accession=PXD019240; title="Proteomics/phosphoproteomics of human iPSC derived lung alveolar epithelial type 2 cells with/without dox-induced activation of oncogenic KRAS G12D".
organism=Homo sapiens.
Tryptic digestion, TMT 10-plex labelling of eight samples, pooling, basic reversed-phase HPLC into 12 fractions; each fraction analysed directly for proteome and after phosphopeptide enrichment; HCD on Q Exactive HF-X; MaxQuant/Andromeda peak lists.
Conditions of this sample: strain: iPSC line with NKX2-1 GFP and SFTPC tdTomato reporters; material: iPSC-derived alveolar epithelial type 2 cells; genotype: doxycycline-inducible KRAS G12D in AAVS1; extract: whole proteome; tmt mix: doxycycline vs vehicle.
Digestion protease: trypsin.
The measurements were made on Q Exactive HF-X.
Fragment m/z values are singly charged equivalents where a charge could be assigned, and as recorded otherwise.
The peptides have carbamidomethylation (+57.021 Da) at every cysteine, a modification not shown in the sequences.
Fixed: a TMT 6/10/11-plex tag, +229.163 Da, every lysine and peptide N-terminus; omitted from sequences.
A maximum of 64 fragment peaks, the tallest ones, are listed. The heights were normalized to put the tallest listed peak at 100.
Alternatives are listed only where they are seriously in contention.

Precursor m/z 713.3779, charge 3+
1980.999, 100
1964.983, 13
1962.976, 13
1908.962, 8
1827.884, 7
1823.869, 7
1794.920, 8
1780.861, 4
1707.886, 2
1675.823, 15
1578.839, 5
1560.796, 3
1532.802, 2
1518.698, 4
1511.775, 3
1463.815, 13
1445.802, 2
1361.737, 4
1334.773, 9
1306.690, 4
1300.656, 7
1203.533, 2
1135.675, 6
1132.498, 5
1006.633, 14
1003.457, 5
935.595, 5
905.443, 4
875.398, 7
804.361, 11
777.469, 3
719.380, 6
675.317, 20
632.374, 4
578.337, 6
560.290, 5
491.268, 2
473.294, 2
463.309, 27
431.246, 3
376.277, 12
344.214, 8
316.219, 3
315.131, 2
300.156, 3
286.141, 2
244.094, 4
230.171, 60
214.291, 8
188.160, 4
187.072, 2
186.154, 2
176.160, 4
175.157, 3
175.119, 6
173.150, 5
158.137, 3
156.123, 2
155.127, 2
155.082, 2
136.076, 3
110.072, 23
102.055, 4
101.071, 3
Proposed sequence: NSEDEAQEAKDSK, secure
Modified residues: only the fixed ones
Chemical formula: C80[13C]12H151N20[15N]3O34
Protein: NBAS subunit of NRZ tethering complex (NBAS, A2RRP1)
Taxon: Homo sapiens
Measured neutral mass: 2137.112 Da
Stretches of unproven order: none
Peak labels:
101.07,imm Q
102.06,imm E
230.17,intact tag
316.22,a1
344.21,b1
376.28,y1
431.25,b2
463.31,y2
560.29,b3
578.34,y3
632.37,y7^2+
675.32,b4
804.36,b5
875.40,b6
935.60,y4
1003.46,b7
1006.63,y5
1132.50,b8
1135.68,y6
1203.53,b9
1334.77,y8
1445.80,y9-H2O
1463.82,y9
1532.80,a10
1560.80,b10
1578.84,y10
1675.82,b11
1707.89,y11
1794.92,y12